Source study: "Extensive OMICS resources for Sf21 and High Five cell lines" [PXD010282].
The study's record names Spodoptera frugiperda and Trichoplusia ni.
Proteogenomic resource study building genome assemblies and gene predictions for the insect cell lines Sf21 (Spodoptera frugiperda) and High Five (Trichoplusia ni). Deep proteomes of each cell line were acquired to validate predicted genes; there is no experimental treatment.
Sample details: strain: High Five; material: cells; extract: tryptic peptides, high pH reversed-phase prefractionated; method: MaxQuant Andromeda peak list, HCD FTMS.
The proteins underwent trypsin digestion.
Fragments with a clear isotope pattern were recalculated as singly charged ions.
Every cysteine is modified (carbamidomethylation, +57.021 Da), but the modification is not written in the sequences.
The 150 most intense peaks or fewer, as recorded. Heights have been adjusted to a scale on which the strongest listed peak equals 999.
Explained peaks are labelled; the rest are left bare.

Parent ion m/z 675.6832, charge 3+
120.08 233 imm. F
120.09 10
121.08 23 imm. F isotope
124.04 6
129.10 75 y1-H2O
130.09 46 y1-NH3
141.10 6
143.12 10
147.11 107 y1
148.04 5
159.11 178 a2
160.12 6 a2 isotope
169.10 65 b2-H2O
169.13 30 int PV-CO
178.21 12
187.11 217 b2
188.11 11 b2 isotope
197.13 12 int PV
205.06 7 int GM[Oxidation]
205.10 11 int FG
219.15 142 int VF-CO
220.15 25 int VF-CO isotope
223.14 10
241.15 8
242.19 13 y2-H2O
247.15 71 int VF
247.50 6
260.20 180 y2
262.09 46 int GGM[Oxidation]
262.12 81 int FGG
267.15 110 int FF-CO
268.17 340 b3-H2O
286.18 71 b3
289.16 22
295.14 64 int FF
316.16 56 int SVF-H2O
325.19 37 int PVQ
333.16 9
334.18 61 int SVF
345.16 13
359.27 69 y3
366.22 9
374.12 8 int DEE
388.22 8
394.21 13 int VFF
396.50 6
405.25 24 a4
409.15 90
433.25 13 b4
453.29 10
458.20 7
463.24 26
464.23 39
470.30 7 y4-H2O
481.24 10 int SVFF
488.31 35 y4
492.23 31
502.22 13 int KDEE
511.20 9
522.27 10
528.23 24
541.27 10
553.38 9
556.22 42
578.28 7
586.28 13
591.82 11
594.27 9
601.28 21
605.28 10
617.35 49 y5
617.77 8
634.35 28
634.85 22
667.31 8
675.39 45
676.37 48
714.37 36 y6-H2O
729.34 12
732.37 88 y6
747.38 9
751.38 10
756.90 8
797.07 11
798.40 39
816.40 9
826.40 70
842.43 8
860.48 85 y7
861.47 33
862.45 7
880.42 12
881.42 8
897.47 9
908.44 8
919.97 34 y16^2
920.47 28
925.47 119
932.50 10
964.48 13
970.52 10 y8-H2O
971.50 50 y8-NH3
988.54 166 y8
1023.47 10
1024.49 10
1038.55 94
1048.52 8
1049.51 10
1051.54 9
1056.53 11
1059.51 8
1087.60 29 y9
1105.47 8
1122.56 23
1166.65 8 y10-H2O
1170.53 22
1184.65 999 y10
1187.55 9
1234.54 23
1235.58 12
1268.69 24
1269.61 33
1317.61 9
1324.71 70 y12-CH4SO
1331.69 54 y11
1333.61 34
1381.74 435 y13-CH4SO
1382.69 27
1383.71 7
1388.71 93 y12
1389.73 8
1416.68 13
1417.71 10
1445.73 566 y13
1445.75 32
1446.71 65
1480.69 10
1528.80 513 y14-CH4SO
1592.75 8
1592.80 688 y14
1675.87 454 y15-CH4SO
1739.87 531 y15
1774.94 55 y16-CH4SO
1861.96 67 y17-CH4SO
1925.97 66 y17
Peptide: VSVFFGGM[Oxidation]PVQKDEEVLK (near certain, 99%)
Modified residues: oxidation on M8
Formula: C92H145N21O28S
Calculated monoisotopic mass: 2024.0289 Da
Error: -0.5 ppm
Bond coverage: 17 of 17
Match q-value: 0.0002
Protein: RNA helicase (LOC118274820, A0A2H1VKS8)
Protein positions: 143-160
Neutral mass: 2024.028 Da
Order not fixed by the main ion series: none